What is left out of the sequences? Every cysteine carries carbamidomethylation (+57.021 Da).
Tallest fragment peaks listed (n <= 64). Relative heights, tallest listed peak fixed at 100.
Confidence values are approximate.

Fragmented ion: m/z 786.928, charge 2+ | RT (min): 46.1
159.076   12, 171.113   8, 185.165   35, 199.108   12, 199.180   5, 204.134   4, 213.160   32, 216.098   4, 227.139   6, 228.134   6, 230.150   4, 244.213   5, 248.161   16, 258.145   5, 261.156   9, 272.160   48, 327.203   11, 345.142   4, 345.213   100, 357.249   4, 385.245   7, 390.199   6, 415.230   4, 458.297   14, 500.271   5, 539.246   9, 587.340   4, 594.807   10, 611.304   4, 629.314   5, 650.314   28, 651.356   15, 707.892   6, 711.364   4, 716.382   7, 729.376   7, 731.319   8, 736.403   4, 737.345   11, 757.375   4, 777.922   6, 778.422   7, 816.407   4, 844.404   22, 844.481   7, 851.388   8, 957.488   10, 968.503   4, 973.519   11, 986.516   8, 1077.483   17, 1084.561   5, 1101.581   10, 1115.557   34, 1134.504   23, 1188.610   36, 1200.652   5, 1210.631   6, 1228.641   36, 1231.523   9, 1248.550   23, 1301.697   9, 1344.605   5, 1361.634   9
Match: TGLLSQEKEEIPTK
Confidence in the match: high
Modifications: none | Molecular formula: C68H117N17O25 | Matched intensity: 62% | Species: Entamoeba histolytica
Identified fragments: 345.21 -> y3; 272.16 -> b3; 1188.61 -> y10; 1228.64 -> b11; 1115.56 -> b10; 248.16 -> y2; 651.36 -> y11++; 458.30 -> y4; 159.08 -> b2; 199.11 -> int. PT; 973.52 -> y8; 327.20 -> y3-H2O; 1101.58 -> y9; 594.81 -> y10++; 1301.70 -> y11; 986.52 -> b9; 171.11 -> int. GL; 729.38 -> b7; 844.48 -> y7; 778.42 -> p-H2O++ iso1; 385.25 -> b4; 716.38 -> y6; 777.92 -> p-H2O++; 707.89 -> y12++; 1210.63 -> b11-H2O; 1200.65 -> a11; 1084.56 -> y9-NH3; 258.15 -> int. EK; 500.27 -> int. KEEI; 968.50 -> b9-H2O; 587.34 -> y5; 711.36 -> b7-H2O; 345.14 -> int. SQE; 357.25 -> a4; 216.10 -> int. SQ; 230.15 -> y2-H2O; 736.40 -> y13++
Probable second peptide in the scan: VIINGPENSPYEGGK, 2+, precursor 787.40. Ions: 204.13 -> y2; 213.16 -> b2; 261.16 -> y3; 390.20 -> y4; 650.31 -> y6; 737.35 -> y7; 851.39 -> y8; 1077.48 -> y10; 1134.50 -> y11; 1248.55 -> y12; 1361.63 -> y13

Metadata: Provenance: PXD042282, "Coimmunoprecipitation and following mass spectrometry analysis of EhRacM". Sample origin: Entamoeba histolytica HM-1:IMSS. Experimental condition: strain: HM-1:IMSS; material: trophozoites; genotype: HA-EhRacM overexpression; treatment: DSP crosslinking; medium: BIS medium; extract: anti-HA co-immunoprecipitation eluate. The protease used was trypsin. Spectrometer: Orbitrap Fusion Lumos.